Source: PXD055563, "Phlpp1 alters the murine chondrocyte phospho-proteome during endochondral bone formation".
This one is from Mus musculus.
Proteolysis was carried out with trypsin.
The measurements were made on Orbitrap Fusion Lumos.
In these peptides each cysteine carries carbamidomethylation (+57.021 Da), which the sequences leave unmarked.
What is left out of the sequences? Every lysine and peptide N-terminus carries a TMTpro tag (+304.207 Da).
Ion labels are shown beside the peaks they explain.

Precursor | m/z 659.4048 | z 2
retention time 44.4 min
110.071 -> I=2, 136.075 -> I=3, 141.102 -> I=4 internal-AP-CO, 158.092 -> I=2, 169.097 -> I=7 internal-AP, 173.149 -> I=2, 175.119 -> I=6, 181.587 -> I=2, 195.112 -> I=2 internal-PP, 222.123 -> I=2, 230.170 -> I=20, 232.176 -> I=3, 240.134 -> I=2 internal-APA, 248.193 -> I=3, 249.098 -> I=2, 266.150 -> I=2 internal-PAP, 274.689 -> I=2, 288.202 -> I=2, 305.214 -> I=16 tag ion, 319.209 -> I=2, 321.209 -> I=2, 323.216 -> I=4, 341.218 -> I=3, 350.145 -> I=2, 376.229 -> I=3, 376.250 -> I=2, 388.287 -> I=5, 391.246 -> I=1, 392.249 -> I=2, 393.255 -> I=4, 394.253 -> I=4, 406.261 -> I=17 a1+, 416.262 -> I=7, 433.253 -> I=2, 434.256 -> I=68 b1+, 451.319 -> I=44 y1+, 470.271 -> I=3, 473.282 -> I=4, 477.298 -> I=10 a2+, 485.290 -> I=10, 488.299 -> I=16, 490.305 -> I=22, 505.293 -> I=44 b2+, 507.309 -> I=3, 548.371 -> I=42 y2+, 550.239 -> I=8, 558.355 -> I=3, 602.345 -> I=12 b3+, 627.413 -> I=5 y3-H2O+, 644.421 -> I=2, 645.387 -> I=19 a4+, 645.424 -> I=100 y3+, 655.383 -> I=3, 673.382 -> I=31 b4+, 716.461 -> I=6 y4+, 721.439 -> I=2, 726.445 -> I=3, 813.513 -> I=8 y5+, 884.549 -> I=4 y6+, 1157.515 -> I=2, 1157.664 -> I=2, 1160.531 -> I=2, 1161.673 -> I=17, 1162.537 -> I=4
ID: EAPAPPK, probability 99%
PTMs: only the fixed ones
Formula: C48[13C]14H102N10[15N]4O16
Error: +0.1 ppm
Intensity explained: 69%
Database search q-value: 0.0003
From protein: Large ribosomal subunit protein uL23 (Rpl23a, P62751)
Observed mass: 1316.795 Da